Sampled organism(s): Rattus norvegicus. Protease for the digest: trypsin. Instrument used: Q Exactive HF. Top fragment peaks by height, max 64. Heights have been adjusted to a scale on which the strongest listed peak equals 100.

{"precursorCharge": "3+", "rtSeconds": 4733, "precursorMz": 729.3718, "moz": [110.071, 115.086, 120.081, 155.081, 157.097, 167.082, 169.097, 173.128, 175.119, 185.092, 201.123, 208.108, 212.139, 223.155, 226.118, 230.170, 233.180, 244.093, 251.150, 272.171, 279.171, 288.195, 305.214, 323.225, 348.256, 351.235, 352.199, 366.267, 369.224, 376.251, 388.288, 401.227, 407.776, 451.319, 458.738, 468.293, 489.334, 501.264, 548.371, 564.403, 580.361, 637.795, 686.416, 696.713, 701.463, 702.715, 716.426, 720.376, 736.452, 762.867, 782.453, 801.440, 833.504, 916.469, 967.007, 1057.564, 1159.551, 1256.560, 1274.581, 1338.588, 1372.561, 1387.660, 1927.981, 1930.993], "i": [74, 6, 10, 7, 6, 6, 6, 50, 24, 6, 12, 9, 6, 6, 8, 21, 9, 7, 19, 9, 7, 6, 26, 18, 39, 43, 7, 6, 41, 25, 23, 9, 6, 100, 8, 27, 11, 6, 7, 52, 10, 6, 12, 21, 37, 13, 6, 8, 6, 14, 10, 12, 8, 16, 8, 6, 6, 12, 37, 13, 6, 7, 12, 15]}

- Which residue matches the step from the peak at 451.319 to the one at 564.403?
  The difference is 113.084, which corresponds to leucine or isoleucine (L/I), residue mass 113.084.

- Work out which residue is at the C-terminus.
  It is lysine (K).

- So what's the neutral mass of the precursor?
  2185.094 Da = 3 × (m/z − 1.00728).

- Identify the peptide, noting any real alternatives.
  [TMTpro]-ALS[Phospho]QDDQDDIHLK[TMTpro], 99%

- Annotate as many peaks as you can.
  y1 = 451.32, H immonium = 110.07, y2 = 564.40, y3^2+ = 351.24, a1 = 348.26, y3 = 701.46, b9-H3PO4 = 1274.58, intact tag = 305.21, b1 = 376.25, prec-H3PO4^3+ = 696.71, internal IH = 251.15, b6-H3PO4 = 916.47, b11-H3PO4^2+ = 762.87, b4-H3PO4 = 686.42, b5-H3PO4 = 801.44, b2 = 489.33, b10-H3PO4 = 1387.66, internal QD = 244.09, internal IH-CO = 223.16, y4^2+ = 407.78, b9 = 1372.56, b8-H3PO4 = 1159.55

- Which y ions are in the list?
  y1, y2, y3 and y4.

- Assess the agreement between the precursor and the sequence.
  Error in ppm: +1.0 (calculated m/z 729.3711).

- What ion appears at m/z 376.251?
  That peak, m/z 376.251, is b1: the first residue (A), charge 1+.

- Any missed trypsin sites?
  None.